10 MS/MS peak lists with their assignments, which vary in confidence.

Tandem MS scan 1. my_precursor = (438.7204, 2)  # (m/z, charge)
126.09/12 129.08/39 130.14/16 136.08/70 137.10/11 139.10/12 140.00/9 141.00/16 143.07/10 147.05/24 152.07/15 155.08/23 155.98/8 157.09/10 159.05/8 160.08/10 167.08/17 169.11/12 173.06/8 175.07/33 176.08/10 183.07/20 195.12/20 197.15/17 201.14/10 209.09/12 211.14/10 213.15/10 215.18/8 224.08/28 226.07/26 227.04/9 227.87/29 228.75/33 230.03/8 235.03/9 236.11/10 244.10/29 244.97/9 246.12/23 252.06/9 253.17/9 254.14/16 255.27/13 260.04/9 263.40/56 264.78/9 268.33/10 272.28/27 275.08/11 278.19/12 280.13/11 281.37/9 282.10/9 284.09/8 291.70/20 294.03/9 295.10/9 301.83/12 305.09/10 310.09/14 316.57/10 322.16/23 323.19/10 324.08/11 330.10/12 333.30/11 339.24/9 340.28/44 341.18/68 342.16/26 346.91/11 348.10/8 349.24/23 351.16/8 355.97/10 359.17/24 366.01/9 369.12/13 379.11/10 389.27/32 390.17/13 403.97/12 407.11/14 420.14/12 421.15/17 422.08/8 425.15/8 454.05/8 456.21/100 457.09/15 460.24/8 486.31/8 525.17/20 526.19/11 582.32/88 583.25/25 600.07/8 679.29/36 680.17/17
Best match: VPGS(ph)PIAR
Estimated confidence: 0.99
Protein: Protocadherin-12 (Pcdh12, O55134) | Residues: 882-889 | Precursor neutral mass: 875.426 Da
Peak annotations:
y4	456.21
y6-H3PO4	582.32
y5-H3PO4²⁺	263.40
y7-H3PO4	679.29
y1	175.07
y4²⁺	228.75
a3	226.07
y6-H3PO4 13C	583.25
y3	359.17
y2	246.12
y5-H3PO4	525.17
b4	421.15
b2	197.15
b3	254.14
y4 13C	457.09
a2	169.11
b5-H3PO4	420.14
b3-H2O	236.11

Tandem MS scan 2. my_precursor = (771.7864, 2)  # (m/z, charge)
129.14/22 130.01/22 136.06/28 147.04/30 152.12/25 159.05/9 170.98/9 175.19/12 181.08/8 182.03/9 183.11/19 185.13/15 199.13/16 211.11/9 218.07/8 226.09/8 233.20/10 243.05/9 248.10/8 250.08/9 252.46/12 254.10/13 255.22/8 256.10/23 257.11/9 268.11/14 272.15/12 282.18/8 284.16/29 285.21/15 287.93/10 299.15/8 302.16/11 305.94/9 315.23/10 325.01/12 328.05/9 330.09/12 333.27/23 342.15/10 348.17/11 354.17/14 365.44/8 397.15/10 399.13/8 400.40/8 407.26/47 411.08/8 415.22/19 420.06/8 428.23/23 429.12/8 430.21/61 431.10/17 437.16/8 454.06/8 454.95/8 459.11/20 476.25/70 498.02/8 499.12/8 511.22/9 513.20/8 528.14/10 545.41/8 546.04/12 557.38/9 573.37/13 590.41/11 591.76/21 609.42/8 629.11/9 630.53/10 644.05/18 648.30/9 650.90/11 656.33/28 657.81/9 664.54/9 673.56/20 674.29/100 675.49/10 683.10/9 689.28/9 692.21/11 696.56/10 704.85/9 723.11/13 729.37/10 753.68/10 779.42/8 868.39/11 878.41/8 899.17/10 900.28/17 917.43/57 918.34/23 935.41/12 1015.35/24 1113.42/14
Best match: RQS(ph)S(ph)SYEDPWK
Estimated confidence: 0.35
Could also be: RQS(ph)SS(ph)YEDPWK, probability 0.25; RQSSS(ph)Y(ph)EDPWK, probability 0.20; RQS(ph)SSY(ph)EDPWK, probability 0.10
The peaks do not settle the modification site.
Protein: RalBP1-associated Eps domain-containing protein 1 (Reps1, O54916) | Residues: 270-280 | Precursor neutral mass: 1541.558 Da
Peak annotations (best match):
y5	674.29
y3	430.21
y1	147.04
Y immonium	136.06
b8-H3PO4	1015.35
y2	333.27
a1 or y1-H2O	129.14
y3 13C	431.10
b7-H3PO4	900.28
b2-NH3	268.11
b8	1113.42
b3-H3PO4	354.17
y5 13C	675.49
y2-H2O	315.23
W immonium	159.05
y4	545.41

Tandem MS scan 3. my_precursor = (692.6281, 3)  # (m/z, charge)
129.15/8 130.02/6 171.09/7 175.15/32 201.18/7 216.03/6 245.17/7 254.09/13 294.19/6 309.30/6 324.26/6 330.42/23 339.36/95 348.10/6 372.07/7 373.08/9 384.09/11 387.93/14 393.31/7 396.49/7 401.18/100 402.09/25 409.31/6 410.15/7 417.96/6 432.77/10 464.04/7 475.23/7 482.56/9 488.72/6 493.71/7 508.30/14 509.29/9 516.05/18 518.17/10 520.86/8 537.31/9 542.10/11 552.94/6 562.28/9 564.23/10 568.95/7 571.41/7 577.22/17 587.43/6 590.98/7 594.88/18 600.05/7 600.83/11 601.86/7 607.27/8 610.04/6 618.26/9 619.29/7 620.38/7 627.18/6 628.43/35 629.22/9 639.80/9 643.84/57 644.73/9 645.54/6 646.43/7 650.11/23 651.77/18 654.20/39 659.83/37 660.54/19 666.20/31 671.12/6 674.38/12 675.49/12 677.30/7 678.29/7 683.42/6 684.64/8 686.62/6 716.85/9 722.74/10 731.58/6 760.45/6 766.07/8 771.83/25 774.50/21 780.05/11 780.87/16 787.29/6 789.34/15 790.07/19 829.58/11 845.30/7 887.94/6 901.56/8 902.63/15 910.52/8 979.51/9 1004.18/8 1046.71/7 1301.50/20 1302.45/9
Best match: RPRPST(ph)PAEEDEDDPER
Estimated confidence: 0.95
Protein: Histone-lysine N-methyltransferase SETD1A (Setd1a, E9PYH6) | Residues: 926-942 | Precursor neutral mass: 2074.862 Da
Peak annotations:
y3	401.18
b6-H3PO4²⁺	339.36
prec-H3PO4³⁺	659.83
y1	175.15
y3 13C	402.09
b13-H2O²⁺	771.83
b7-H3PO4	774.50
y11	1301.50
y4	516.05
b5-NH3	577.22
b13²⁺	780.87
b14-H3PO4²⁺	789.34
b16-H3PO4²⁺	902.63
b7-H3PO4²⁺	387.93
b2	254.09
b12-H3PO4²⁺	674.38
y3-NH3	384.09
y11 13C	1302.45
y8	1004.18
a1	129.15
b6-H3PO4	677.30
y3²⁺	201.18
b3	410.15
b3-NH3	393.31
b11-H3PO4²⁺	610.04
y6	760.45

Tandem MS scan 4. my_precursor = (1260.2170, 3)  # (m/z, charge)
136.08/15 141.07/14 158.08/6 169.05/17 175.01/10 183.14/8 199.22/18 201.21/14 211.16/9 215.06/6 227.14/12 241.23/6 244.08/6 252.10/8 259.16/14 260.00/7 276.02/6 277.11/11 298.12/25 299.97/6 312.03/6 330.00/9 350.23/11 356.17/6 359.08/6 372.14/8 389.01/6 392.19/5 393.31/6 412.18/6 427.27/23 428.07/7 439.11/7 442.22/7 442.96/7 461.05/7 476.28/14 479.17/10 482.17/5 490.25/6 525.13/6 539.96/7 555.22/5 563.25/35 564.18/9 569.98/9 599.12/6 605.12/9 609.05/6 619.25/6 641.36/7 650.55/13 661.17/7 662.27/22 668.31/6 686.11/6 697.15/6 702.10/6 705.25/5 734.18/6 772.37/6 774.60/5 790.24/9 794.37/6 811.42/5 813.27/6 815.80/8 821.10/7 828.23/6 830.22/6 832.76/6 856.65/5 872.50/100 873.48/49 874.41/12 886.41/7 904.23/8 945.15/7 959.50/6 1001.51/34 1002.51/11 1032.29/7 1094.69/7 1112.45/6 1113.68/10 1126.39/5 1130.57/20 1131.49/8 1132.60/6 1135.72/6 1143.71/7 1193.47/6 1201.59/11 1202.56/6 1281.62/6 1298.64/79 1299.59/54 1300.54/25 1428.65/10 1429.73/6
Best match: unassigned
Precursor neutral mass: 3777.629 Da

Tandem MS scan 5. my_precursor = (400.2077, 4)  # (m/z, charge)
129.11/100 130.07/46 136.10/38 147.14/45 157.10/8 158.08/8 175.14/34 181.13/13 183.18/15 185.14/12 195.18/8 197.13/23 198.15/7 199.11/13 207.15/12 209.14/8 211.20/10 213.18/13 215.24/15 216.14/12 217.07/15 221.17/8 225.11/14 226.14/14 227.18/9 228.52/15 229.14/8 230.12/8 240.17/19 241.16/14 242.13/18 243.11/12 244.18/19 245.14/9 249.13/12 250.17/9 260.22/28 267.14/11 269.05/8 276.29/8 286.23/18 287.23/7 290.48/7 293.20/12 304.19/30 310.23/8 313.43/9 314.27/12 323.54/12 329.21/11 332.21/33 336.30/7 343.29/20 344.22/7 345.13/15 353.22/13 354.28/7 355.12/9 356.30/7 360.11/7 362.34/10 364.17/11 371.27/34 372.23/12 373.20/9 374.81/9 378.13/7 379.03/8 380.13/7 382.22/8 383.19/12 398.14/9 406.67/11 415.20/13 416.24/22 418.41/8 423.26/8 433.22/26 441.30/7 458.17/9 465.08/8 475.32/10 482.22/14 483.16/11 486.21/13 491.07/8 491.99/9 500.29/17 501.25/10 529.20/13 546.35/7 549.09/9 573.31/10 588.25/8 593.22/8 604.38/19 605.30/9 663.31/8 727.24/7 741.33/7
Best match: none found
Precursor neutral mass: 1596.802 Da

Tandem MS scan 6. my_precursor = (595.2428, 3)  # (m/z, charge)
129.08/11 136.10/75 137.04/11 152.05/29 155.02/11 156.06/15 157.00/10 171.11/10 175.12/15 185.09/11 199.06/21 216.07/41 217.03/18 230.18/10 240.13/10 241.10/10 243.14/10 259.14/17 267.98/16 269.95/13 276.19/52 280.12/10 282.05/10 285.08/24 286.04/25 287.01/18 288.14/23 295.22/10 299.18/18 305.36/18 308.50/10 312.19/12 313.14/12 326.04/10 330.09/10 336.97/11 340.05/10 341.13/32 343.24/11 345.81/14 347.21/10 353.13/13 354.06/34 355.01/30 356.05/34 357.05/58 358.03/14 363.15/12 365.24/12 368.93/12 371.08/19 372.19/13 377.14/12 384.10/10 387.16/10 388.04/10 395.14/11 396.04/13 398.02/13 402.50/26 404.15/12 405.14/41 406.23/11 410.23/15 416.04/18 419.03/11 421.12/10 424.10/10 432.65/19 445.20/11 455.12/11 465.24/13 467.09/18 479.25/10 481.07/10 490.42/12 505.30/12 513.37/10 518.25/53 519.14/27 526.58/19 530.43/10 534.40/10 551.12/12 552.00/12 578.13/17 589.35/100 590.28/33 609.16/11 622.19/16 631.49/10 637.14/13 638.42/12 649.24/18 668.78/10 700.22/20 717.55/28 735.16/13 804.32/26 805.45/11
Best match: SQS(ph)STS(ph)LESQALETR
Estimated confidence: 0.35
Could also be: SQSS(ph)TS(ph)LESQALETR, probability 0.25; SQS(ph)ST(ph)SLESQALETR, probability 0.10; SQSST(ph)S(ph)LESQALETR, probability 0.10
The peaks do not settle the modification site.
Precursor neutral mass: 1782.707 Da
Peak annotations (best match):
y5	589.35
y4	518.25
y2	276.19
y3	405.14
b2	216.07
y5 13C	590.28
y7	804.32
b3-H3PO4	285.08
b2-NH3	199.06
y1	175.12
b7-H3PO4²⁺	377.14
y3 13C	406.23
y3-H2O	387.16

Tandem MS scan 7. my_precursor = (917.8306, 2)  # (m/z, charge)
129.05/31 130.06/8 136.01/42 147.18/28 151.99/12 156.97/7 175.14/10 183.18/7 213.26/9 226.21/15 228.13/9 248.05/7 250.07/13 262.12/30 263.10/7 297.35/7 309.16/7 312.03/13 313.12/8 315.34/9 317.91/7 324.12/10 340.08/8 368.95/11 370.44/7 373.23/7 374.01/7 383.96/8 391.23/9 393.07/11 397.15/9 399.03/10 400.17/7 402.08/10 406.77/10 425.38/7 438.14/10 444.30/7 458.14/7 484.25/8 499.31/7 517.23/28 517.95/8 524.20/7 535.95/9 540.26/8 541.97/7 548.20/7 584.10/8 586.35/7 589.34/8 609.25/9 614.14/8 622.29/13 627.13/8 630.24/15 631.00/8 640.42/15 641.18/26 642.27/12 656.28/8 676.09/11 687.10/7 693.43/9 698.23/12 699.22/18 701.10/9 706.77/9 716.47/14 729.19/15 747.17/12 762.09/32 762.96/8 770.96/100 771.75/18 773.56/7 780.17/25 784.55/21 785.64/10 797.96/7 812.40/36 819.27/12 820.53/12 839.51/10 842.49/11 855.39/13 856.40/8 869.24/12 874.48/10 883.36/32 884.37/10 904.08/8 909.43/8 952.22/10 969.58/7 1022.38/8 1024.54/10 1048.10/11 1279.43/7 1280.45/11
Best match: RASSDLS(ph)IAS(ph)S(ph)EEDK
Estimated confidence: 0.99
Protein: STE20-like serine/threonine-protein kinase (Slk, O54988) | Residues: 338-352 | Precursor neutral mass: 1833.647 Da
Peak annotations:
b8-H3PO4	812.40
b9-H3PO4	883.36
a1 or y1-H2O	129.05
y2	262.12
y1	147.18
b5	517.23
b7-H3PO4	699.22
b6	630.24
b4	402.08
b9-H3PO4 13C	884.37
b2	228.13
b3	315.34
y3	391.23
y5-H3PO4	589.34
y3-H2O	373.23
b3-H2O	297.35
b5-H2O	499.31
y5	687.10

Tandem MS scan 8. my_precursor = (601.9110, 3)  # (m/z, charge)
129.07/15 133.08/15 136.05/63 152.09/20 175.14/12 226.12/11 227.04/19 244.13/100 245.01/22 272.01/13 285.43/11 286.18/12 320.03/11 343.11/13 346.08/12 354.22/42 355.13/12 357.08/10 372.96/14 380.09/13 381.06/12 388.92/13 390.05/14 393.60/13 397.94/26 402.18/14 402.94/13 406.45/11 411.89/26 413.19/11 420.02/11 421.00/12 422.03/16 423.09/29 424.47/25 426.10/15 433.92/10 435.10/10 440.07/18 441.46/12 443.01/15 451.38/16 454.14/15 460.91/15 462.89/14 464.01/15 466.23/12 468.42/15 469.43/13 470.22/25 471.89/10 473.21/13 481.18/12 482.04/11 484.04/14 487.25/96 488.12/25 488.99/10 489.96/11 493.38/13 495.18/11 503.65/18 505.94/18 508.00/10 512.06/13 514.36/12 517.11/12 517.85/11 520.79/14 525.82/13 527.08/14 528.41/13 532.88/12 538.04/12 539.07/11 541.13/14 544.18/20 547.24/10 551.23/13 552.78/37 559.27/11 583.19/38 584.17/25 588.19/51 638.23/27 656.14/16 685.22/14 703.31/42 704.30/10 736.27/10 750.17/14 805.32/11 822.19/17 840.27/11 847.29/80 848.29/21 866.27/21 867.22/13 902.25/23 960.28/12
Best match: EDGRES(ph)PSYDTPSQR
Estimated confidence: 0.98
Protein: Sodium bicarbonate cotransporter 3 (Slc4a7, Q8BTY2) | Residues: 84-98 | Precursor neutral mass: 1802.711 Da
Peak annotations:
y4²⁺	244.13
y4	487.25
Y immonium	136.05
y5	588.19
y6	703.31
y4 13C	488.12
y7	866.27
b2-H2O	227.04
b7²⁺	426.10
y6-H2O	685.22
y9²⁺	525.82
y7 13C	867.22
b9²⁺	551.23
y1	175.14
b8-H3PO4	840.27
y6 13C	704.30
y7²⁺	433.92

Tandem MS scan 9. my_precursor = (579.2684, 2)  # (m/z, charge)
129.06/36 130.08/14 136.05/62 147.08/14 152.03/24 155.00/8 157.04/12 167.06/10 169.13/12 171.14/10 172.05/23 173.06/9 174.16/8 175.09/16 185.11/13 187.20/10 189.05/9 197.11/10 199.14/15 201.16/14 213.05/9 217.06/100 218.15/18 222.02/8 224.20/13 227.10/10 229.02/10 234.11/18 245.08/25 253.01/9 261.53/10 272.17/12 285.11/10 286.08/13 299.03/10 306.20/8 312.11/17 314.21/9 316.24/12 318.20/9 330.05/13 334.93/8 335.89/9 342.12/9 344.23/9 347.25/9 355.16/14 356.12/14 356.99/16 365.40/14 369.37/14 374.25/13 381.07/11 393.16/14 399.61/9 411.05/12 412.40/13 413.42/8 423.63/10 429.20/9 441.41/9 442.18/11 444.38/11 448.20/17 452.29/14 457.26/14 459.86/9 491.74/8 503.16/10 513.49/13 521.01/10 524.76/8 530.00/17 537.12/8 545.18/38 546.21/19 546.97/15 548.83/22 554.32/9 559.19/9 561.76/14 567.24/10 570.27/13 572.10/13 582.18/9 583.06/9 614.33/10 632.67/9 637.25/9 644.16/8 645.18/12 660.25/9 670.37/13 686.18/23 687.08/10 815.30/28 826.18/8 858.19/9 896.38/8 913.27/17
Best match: MLSNS(ph)PTISK
Estimated confidence: 0.85
Could also be: MLS(ph)NSPTISK, probability 0.10
The peaks do not settle the modification site.
Protein: IQ domain-containing protein E (Iqce, Q6PCQ0) | Residues: 318-327 | Precursor neutral mass: 1156.522 Da
Peak annotations (best match):
a2	217.06
y5	545.18
y1-H2O	129.06
y8-H3PO4	815.30
b2	245.08
y2	234.11
y4	448.20
y8	913.27
y1	147.08
prec-H2O²⁺	570.27
y6-H3PO4	614.33
b2-H2O	227.10
b4-NH3	429.20
y3	347.25

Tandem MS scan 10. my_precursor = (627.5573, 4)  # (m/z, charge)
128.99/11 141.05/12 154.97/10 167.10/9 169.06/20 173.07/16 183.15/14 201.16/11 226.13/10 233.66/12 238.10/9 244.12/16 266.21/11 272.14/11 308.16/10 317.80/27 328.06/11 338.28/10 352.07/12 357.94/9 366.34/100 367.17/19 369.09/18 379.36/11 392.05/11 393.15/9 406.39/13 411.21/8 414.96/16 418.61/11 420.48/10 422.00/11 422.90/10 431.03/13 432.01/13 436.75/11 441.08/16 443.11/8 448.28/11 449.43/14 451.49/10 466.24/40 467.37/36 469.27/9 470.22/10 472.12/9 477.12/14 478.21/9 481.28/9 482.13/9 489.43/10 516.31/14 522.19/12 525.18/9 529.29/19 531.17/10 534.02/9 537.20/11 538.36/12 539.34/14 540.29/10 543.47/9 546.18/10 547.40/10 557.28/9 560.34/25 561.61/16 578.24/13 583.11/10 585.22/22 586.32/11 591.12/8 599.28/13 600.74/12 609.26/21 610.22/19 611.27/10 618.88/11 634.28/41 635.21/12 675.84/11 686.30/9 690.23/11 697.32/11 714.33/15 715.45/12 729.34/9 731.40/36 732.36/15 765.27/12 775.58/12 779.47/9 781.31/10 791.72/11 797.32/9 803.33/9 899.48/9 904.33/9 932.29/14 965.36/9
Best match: IS(ph)PSGPGGSGPAPGPGPASPAPPAPPPR
Estimated confidence: 0.40
Could also be: ISPSGPGGSGPAPGPGPAS(ph)PAPPAPPPR, probability 0.35; ISPSGPGGS(ph)GPAPGPGPASPAPPAPPPR, probability 0.10; ISPS(ph)GPGGSGPAPGPGPASPAPPAPPPR, probability 0.10
The peaks do not settle the modification site.
Protein: SH3 and multiple ankyrin repeat domains protein 3 (Shank3, Q4ACU6) | Residues: 433-460 | Precursor neutral mass: 2506.200 Da
Peak annotations (best match):
y7²⁺	366.34
y6	634.28
y4	466.24
y7	731.40
y3	369.09
y7 13C	732.36
b2-H3PO4	183.15
b5	522.19
y5	537.20
y2	272.14
y9	899.48

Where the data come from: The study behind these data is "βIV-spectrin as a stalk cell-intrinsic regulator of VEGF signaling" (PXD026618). The sample was taken from Mus musculus. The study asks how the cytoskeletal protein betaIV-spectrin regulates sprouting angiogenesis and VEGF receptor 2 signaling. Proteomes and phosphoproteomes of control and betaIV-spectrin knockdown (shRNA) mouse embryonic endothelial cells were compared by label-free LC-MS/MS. Instrument used: Orbitrap Fusion Lumos. Fragment masses are of low resolution, good to about 0.5 m/z.